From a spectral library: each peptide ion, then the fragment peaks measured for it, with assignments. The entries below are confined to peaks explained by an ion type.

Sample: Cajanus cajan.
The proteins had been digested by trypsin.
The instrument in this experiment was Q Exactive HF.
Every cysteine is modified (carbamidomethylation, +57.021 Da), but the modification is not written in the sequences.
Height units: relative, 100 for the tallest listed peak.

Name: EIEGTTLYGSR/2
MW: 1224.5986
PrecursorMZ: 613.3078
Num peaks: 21
136.076 15 imm(Y)
158.092 8 y1-NH3
175.119 31 y1
187.072 4 internal EG
193.097 3 internal YG-CO
215.139 100 a2
221.092 4 internal YG
225.123 17 b2-H2O
243.135 10 b2
300.156 4 internal IEG
319.172 28 y3
354.167 3 b3-H2O
465.210 10 y4-NH3
482.236 55 y4
595.322 29 y5
696.369 46 y6
797.417 22 y7
836.427 12 y8-H2O
854.437 78 y8
965.473 22 y9-H2O
983.480 88 y9
Assignment confidence: confident

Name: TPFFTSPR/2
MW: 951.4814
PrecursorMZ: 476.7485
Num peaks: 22
158.093 6 y1-NH3
171.113 29 a2
175.119 23 y1
181.097 3 b2-H2O
199.108 11 b2
217.134 36 internal PF-CO
245.129 16 internal PF
249.124 6 internal FT
255.145 21 y2-NH3
272.171 6 y2
328.166 6 b3-H2O
342.178 6 y3-NH3
346.176 8 b3
359.204 10 y3
426.224 9 y7²⁺
442.241 3 y4-H2O
460.252 46 y4
589.310 6 y5-H2O
607.321 100 y5
736.378 3 y6-H2O
754.389 95 y6
851.442 12 y7
Assignment confidence: confident

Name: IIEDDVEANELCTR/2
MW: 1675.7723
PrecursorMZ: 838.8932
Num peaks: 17
175.119 26 y1
199.181 87 a2
227.175 28 b2
276.166 5 y2
342.094 7 internal EDD-H2O
360.105 9 internal EDD
436.197 10 y3
459.170 5 internal EDDV
549.281 28 y4
792.367 36 y6
863.406 60 y7
992.447 94 y8
1091.513 45 y9
1206.548 37 y10
1321.570 54 y11
1432.603 30 y12-H2O
1450.607 100 y12
Assignment confidence: confident

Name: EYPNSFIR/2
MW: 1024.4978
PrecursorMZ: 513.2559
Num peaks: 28
136.076 45 imm(Y)
158.092 4 y1-NH3
175.119 21 y1
184.108 6 internal PN-CO
212.103 14 internal PN
235.107 1 internal SF
265.118 51 a2
271.175 5 y2-NH3
275.102 3 b2-H2O
281.124 3 internal PNS-H2O
288.202 9 y2
299.135 6 internal PNS
349.150 3 internal NSF
358.197 3 y6-H2O²⁺
358.689 14 y6-NH3²⁺
367.202 13 y6²⁺
418.244 1 y3-NH3
435.272 10 y3
446.203 5 internal PNSF
504.292 1 y4-H2O
522.303 36 y4
559.286 2 internal PNSFI
618.336 4 y5-H2O
619.319 20 y5-NH3
636.346 61 y5
715.387 3 y6-H2O
716.374 9 y6-NH3
733.399 100 y6
Assignment confidence: confident

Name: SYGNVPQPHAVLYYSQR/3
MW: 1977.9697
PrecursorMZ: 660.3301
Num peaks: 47
136.076 29 imm(Y)
172.071 14 internal GN
175.119 8 y1
198.124 5 internal PQ-CO
207.124 5 internal PH-CO
209.103 5 internal HA
223.108 100 a2
226.118 30 internal PQ
235.119 25 internal PH
251.102 13 b2
271.140 4 internal GNV
277.154 4 internal LY
290.113 2 b3-H2O
306.156 7 internal PHA
308.124 6 b3
323.172 2 internal PQP
335.135 3 internal YGN
373.185 3 y3-NH3
390.209 4 y3
405.140 2 b4-NH3
405.224 5 internal PHAV
422.166 4 b4
460.232 4 internal PQPH
493.241 2 a5
518.308 4 internal PHAVL
521.236 4 b5
531.267 3 internal PQPHA
553.273 6 y4
568.796 10 y9²⁺
617.322 24 y10²⁺
630.336 4 internal PQPHAV
672.347 2 y11-H2O²⁺
672.841 5 y11-NH3²⁺
681.373 2 internal PHAVLY
716.335 13 y5
729.877 14 y12²⁺
779.411 3 y13²⁺
829.420 22 y6
856.434 2 y15-NH3²⁺
864.945 6 y15²⁺
928.488 23 y7
999.525 36 y8
1136.582 10 y9
1216.617 3 y10-NH3
1233.636 58 y10
1361.693 6 y11
1458.748 16 y12
Assignment confidence: confident